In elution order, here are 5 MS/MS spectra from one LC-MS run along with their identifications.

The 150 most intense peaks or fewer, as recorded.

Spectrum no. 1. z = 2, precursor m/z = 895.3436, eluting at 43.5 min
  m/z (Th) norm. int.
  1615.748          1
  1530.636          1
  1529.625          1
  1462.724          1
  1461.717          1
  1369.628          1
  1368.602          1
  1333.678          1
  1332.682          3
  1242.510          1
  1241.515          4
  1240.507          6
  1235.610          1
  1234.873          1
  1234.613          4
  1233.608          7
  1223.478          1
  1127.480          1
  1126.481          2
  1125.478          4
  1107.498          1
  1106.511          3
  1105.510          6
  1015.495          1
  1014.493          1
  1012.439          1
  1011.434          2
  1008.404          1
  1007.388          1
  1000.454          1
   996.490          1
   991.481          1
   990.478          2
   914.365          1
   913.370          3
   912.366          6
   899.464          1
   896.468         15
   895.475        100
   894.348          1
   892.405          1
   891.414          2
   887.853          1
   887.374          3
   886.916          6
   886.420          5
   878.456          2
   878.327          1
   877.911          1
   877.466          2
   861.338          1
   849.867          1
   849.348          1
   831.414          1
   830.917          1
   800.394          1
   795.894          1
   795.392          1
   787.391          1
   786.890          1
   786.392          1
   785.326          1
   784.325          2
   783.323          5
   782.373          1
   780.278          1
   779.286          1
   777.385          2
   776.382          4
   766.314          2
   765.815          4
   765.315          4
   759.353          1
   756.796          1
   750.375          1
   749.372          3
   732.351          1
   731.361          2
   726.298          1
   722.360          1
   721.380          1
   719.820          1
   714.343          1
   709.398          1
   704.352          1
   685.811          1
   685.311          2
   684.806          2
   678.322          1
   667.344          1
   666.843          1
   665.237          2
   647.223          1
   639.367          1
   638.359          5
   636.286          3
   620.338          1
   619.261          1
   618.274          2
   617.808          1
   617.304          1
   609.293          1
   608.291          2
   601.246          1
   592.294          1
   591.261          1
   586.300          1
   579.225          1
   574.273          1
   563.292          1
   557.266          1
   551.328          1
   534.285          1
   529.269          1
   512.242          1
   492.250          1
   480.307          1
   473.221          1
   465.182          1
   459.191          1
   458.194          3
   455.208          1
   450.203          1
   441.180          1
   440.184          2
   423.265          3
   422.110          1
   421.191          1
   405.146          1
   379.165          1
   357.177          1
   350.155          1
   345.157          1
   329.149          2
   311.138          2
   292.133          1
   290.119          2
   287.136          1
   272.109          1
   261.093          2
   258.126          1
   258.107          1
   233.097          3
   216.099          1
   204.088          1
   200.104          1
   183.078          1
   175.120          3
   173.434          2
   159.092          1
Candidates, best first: {"C[+58.0055]VC[+58.0055]KDNVEGFNC[+58.0055]ER": "90%"}
Annotated peaks:
175.120  y(1)
233.097  a(2)
261.093  b(2)
287.136  y(2)-NH3
405.146  C[+58.0055]KD internal
422.110  b(3)
465.182  y(3)
579.225  y(4)
647.223  b(5)-H2O
665.237  b(5)
684.806  y(11) 2+
685.311  y(11) 2+ isotope
685.811  y(11) 2+ 2nd isotope
726.298  y(5)
756.796  y(12)-NH3 2+
765.315  y(12) 2+
765.815  y(12) 2+ isotope
766.314  y(12) 2+ 2nd isotope
779.286  b(6)
780.278  b(6) isotope
783.323  y(6)
784.325  y(6) isotope
785.326  y(6) 2nd isotope
912.366  y(7)
913.370  y(7) isotope
914.365  y(7) 2nd isotope
1007.388  b(8)
1011.434  y(8)
1012.439  y(8) isotope
1125.478  y(9)
1126.481  y(9) isotope
1127.480  y(9) 2nd isotope
1223.478  y(10)-NH3
1240.507  y(10)
1241.515  y(10) isotope
1242.510  y(10) 2nd isotope
1368.602  y(11)
1529.625  y(12)
1530.636  y(12) isotope
Probable second peptide in the scan: EAQEVKDVDQNLMDR, charge 2, m/z 895.42; its peaks: b(3) 329.149, y(3) 421.191, b(4) 458.194, y(4) 534.285, b(5) 557.266, y(6) 776.382, b(7) 800.394, y(7) 891.414, b(8) 899.464, y(8) 990.478, b(9) 1014.493, y(9) 1105.510, y(10) 1233.608, y(11) 1332.682, y(12) 1461.717, b(14) 1615.748

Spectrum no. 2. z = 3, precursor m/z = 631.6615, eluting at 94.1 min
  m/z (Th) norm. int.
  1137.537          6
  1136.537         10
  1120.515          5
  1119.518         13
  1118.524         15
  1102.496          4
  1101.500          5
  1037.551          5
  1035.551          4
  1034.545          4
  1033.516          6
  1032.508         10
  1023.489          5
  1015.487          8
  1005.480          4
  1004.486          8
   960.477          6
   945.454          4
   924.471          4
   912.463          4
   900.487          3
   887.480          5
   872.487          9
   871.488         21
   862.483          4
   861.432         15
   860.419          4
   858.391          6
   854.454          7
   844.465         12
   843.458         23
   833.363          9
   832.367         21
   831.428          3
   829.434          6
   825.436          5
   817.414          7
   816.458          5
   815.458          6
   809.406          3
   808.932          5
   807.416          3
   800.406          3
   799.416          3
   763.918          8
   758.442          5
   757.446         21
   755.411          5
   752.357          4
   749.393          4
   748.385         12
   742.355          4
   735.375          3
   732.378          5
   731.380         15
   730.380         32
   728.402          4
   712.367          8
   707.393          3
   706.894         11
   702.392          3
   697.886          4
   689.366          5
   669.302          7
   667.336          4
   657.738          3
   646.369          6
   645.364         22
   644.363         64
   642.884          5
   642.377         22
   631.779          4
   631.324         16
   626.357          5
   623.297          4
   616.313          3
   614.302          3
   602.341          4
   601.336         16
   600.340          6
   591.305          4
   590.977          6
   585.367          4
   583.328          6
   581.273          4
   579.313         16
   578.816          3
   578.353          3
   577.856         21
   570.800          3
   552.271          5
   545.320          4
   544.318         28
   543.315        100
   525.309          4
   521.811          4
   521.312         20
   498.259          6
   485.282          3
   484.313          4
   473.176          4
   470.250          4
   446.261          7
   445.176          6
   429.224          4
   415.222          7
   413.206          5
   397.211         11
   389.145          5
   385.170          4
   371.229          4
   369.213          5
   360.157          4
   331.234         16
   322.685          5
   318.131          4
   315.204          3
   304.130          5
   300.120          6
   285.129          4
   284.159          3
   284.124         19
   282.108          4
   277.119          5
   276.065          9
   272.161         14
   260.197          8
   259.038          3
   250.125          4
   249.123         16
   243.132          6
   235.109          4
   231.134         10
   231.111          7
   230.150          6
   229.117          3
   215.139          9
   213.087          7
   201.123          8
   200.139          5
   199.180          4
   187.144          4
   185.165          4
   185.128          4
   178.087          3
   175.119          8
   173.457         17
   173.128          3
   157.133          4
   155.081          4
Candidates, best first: {"EFTKLEIC[+58.0055]NLTPDALK": "90%"}
Annotated peaks:
157.133  AL-CO internal
185.128  AL internal
187.144  LT-CO internal
213.087  PD internal
215.139  LT internal
230.150  TK internal
243.132  LE internal
249.123  a(2)
250.125  a(2) isotope
260.197  y(2)
272.161  y(5) 2+
276.065  C[+58.0055]N internal
277.119  b(2)
284.124  PDA internal
285.129  PDA internal isotope
322.685  y(6) 2+
331.234  y(3)
360.157  b(3)-H2O
371.229  KLE internal
385.170  TPDA internal
389.145  IC[+58.0055]N internal
397.211  PDAL internal
446.261  y(4)
484.313  KLEI internal
525.309  y(5)-H2O
543.315  y(5)
544.318  y(5) isotope
545.320  y(5) 2nd isotope
601.336  b(5)-H2O
602.341  b(5)-H2O isotope
616.313  b(10)-H2O 2+
626.357  y(6)-H2O
644.363  y(6)
645.364  y(6) isotope
646.369  y(6) 2nd isotope
730.380  b(6)-H2O
731.380  b(6)-H2O isotope
732.378  b(6)-H2O 2nd isotope
748.385  b(6)
749.393  b(6) isotope
757.446  y(7)
758.442  y(7) isotope
808.932  y(14) 2+
843.458  b(7)-H2O
844.465  b(7)-H2O isotope
854.454  y(8)-NH3
871.488  y(8)
872.487  y(8) isotope
1004.486  b(8)-H2O
1005.480  b(8)-H2O isotope
1015.487  y(9)-NH3
1032.508  y(9)
1033.516  y(9) isotope
1118.524  b(9)-H2O
1119.518  b(9)-H2O isotope
1120.515  b(9)-H2O 2nd isotope
1136.537  b(9)
1137.537  b(9) isotope

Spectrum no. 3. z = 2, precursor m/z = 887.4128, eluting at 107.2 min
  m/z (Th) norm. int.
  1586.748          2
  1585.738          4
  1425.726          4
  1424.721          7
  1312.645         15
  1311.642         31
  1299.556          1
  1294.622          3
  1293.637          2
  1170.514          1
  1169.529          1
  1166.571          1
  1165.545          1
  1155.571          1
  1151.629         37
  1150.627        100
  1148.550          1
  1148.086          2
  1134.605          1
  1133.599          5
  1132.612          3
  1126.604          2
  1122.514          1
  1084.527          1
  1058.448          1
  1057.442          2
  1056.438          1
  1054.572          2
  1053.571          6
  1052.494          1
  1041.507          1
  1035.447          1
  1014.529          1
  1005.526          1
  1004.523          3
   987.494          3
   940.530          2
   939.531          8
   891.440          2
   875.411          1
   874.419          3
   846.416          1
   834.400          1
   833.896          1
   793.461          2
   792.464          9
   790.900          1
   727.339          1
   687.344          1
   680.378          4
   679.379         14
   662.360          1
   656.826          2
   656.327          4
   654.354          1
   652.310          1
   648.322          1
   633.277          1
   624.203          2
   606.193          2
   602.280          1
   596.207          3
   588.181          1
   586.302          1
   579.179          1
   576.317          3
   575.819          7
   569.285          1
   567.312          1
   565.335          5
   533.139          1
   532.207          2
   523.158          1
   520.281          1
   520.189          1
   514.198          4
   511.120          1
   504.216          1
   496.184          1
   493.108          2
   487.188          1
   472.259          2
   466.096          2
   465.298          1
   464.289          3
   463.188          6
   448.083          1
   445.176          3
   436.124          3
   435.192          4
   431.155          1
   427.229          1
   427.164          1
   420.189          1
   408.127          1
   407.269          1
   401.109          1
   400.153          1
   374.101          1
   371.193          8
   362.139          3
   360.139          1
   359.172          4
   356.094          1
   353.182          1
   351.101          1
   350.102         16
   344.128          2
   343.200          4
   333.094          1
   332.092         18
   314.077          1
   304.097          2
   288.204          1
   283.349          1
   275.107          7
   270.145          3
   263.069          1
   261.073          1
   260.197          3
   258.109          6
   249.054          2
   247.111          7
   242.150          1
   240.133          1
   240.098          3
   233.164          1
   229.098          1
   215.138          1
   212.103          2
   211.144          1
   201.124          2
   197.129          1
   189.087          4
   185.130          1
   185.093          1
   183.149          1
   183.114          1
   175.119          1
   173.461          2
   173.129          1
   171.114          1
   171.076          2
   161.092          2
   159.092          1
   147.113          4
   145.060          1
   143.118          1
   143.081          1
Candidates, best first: {"TSC[+58.0055]LC[+58.0055]PNFINTGFIK": "90%"}
Annotated peaks:
147.113  y(1)
161.092  a(2)
171.076  b(2)-H2O
189.087  b(2)
212.103  PN internal
247.111  C[+58.0055]L-CO internal
249.054  SC[+58.0055] internal
260.197  y(2)
275.107  C[+58.0055]L internal
332.092  b(3)-H2O
333.094  b(3)-H2O isotope
344.128  SC[+58.0055]L-H2O internal
350.102  b(3)
351.101  b(3) isotope
359.172  PNF internal
362.139  SC[+58.0055]L internal
407.269  y(3)
420.189  NTGF internal
435.192  a(4)
436.124  C[+58.0055]LC[+58.0055] internal
445.176  b(4)-H2O
463.188  b(4)
464.289  y(4)
465.298  y(4) isotope
472.259  PNFI internal
520.189  C[+58.0055]PNF internal
523.158  SC[+58.0055]LC[+58.0055] internal
565.335  y(5)
567.312  y(10)-NH3 2+
575.819  y(10) 2+
576.317  y(10) 2+ isotope
586.302  PNFIN internal
596.207  a(5)
606.193  b(5)-H2O
624.203  b(5)
656.327  y(11) 2+
656.826  y(11) 2+ isotope
662.360  y(6)-NH3
679.379  y(6)
680.378  y(6) isotope
687.344  PNFINT internal
792.464  y(7)
793.461  y(7) isotope
939.531  y(8)
940.530  y(8) isotope
1053.571  y(9)
1054.572  y(9) isotope
1132.612  y(10)-H2O
1133.599  y(10)-NH3
1134.605  y(10)-NH3 isotope
1150.627  y(10)
1151.629  y(10) isotope
1293.637  y(11)-H2O
1294.622  y(11)-NH3
1311.642  y(11)
1312.645  y(11) isotope
1424.721  y(12)
1425.726  y(12) isotope
1585.738  y(13)
1586.748  y(13) isotope

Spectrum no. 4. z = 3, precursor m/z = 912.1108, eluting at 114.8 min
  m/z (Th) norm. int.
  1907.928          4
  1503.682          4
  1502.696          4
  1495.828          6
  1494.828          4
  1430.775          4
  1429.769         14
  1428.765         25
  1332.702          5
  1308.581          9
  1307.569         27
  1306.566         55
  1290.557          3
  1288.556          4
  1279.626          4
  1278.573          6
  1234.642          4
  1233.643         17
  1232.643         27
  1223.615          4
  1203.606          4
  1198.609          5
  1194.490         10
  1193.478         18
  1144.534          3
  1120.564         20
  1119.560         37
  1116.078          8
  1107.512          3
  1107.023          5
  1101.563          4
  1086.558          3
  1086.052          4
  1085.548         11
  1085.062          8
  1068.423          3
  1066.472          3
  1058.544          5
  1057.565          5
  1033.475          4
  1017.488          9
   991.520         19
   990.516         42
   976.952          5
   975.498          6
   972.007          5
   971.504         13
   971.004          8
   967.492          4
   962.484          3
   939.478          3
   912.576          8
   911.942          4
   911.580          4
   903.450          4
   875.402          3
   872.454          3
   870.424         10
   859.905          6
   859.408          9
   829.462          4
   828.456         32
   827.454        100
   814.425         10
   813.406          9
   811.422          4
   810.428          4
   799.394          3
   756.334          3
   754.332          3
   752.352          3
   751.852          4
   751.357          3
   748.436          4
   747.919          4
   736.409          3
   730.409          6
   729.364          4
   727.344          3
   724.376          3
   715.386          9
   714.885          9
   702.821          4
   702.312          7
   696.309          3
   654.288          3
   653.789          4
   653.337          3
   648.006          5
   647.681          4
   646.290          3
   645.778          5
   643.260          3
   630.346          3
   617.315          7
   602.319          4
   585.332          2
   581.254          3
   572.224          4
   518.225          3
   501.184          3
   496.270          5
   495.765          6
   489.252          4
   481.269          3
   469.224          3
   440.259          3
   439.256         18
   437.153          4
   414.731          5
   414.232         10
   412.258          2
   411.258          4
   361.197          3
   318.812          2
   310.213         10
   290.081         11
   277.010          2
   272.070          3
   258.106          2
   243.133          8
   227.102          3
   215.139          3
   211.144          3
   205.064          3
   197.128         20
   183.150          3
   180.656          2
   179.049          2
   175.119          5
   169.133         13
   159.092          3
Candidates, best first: {"C[+58.0055]QFGPTDKEEIPVLEYPLQQWR": "90%"}
Annotated peaks:
159.092  imm. W
169.133  PV-CO internal
175.119  y(1)
183.150  IP-CO internal
197.128  PV internal
211.144  IP internal
215.139  EI-CO internal
243.133  EI internal
272.070  b(2)-H2O
290.081  b(2)
310.213  IPV internal
361.197  y(2)
414.232  y(6) 2+
414.731  y(6) 2+ isotope
437.153  b(3)
439.256  EIPV internal
440.259  EIPV internal isotope
469.224  EEIP internal
489.252  y(3)
495.765  y(7) 2+
496.270  y(7) 2+ isotope
602.319  PVLEY internal
617.315  y(4)
653.337  PLQQW internal
653.789  b(11) 2+
654.288  b(11) 2+ isotope
702.312  b(12) 2+
702.821  b(12) 2+ isotope
714.885  y(11) 2+
715.386  y(11) 2+ isotope
730.409  y(5)
751.852  b(13) 2+
752.352  b(13) 2+ isotope
799.394  b(14)-H2O 2+
810.428  y(6)-NH3
811.422  y(6)-NH3 isotope
827.454  y(6)
828.456  y(6) isotope
829.462  y(6) 2nd isotope
990.516  y(7)
991.520  y(7) isotope
1101.563  y(8)-H2O
1119.560  y(8)
1120.564  y(8) isotope
1193.478  b(10)
1194.490  b(10) isotope
1232.643  y(9)
1233.643  y(9) isotope
1234.642  y(9) 2nd isotope
1278.573  a(11)
1288.556  b(11)-H2O
1306.566  b(11)
1307.569  b(11) isotope
1308.581  b(11) 2nd isotope
1428.765  y(11)
1429.769  y(11) isotope
1430.775  y(11) 2nd isotope
1502.696  b(13)
1503.682  b(13) isotope

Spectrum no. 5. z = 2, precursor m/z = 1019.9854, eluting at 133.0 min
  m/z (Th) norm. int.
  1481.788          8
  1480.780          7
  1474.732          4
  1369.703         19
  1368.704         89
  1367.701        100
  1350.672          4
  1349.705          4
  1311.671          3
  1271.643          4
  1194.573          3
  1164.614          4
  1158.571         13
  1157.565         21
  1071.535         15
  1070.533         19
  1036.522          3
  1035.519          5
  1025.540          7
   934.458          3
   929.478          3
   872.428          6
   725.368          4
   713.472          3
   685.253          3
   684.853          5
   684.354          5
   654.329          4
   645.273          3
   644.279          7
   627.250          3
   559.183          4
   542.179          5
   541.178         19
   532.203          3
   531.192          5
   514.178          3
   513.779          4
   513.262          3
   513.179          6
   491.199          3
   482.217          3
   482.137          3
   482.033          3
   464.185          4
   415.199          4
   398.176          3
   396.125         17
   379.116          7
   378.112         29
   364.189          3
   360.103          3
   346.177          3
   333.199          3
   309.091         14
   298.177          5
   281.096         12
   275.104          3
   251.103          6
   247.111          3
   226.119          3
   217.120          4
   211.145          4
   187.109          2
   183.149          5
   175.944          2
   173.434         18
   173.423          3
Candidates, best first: {"C[+58.0055]FSYLPISPTFAGYTWK": "90%"}
Annotated peaks:
183.149  LP-CO internal
211.145  LP internal
251.103  SY internal
281.096  a(2)
298.177  PIS internal
309.091  b(2)
333.199  y(2)
346.177  PTF internal
364.189  SYL internal
378.112  b(3)-H2O
379.116  b(3)-H2O isotope
396.125  b(3)
398.176  FSY internal
531.192  a(4)
532.203  a(4) isotope
541.178  b(4)-H2O
542.179  b(4)-H2O isotope
559.183  b(4)
654.329  y(5)
684.354  y(12) 2+
684.853  y(12) 2+ isotope
725.368  y(6)
872.428  y(7)
1070.533  y(9)
1071.535  y(9) isotope
1157.565  y(10)
1158.571  y(10) isotope
1349.705  y(12)-H2O
1350.672  y(12)-NH3
1367.701  y(12)
1368.704  y(12) isotope
1369.703  y(12) 2nd isotope
1480.780  y(13)
1481.788  y(13) isotope

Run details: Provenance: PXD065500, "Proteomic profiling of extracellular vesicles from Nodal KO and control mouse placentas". Derived from Mus musculus. Sample conditions: material: placental extracellular vesicles; time: embryonic day 10.5; extract: size exclusion chromatography EVs, gel band. The digest was prepared with trypsin. Spectra were acquired on Orbitrap Fusion.